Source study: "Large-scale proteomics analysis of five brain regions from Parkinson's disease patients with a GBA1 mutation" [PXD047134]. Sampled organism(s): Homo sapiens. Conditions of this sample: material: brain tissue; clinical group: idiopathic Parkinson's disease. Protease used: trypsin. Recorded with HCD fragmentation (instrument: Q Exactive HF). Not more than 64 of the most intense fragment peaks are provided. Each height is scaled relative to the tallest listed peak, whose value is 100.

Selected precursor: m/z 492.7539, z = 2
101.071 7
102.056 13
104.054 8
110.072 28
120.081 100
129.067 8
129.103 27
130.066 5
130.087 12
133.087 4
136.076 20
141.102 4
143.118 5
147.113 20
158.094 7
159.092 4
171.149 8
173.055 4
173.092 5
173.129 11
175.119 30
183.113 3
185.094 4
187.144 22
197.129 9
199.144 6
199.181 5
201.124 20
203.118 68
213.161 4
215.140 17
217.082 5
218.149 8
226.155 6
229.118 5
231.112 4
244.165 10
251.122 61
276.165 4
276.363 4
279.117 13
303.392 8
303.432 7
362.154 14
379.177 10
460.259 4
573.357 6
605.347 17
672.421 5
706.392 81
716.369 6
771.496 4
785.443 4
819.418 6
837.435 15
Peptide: FMTILCTR (99%)
Modified residues: none
Elemental formula: C43H73N11O11S2
Theoretical neutral mass: 983.4932 Da
Intensity explained: 52%
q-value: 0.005
Precursor neutral mass: 983.493 Da
Order not fixed by the main ion series: none
Assignments:
104.054  imm M
120.081  imm F
158.094  y1-NH3
175.119  y1
187.144  internal TI-CO
197.129  internal TI-H2O
215.140  internal TI
251.122  a2
276.165  y2
279.117  b2
362.154  b3-H2O
379.177  y3
605.347  y5
706.392  y6
819.418  y7-H2O
837.435  y7